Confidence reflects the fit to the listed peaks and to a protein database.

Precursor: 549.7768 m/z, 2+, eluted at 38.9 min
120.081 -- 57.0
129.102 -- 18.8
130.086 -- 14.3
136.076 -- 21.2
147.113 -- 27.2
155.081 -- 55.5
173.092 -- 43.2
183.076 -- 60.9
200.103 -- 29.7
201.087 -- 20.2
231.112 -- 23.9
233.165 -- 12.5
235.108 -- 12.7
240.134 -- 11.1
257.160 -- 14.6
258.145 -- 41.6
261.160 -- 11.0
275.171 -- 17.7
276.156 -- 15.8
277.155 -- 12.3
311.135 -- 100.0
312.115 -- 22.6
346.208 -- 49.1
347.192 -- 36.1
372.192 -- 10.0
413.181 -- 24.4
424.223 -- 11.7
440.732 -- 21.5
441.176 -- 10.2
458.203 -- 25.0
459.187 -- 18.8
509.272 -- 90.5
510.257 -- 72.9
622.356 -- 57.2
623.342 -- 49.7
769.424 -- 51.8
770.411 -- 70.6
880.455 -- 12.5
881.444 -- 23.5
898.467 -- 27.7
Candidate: EAQFLYAQ[+0.9840]K
Confidence in the match: 70%
Alternative assignments: EAQ[+0.9840]FLYAQK (30%)
Species: Homo sapiens
Peaks accounted for (top candidate): 147.113 [y_1]; 276.156 [y_2]; 347.192 [y_3]; 510.257 [y_4]; 623.342 [y_5]; 770.411 [y_6]; 898.467 [y_7]; 201.087 [b_2]; 129.102 [y_1-H2O]; 130.086 [y_1-NH3]; 258.145 [y_2-H2O]; 881.444 [y_7-NH3]; 183.076 [b_2-H2O]; 311.135 [b_3-H2O]; 458.203 [b_4-H2O]; 459.187 [b_4-NH3]; 173.092 [a_2]; 200.103 [int AQ]; 233.165 [int FL-CO]; 235.108 [int YA]; 261.160 [int FL]; 277.155 [int LY]; 424.223 [int FLY]; 120.081 [immonium F]; 136.076 [immonium Y]

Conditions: Sampled organism(s): Homo sapiens. Digestion enzyme: trypsin. Fragmentation | HCD.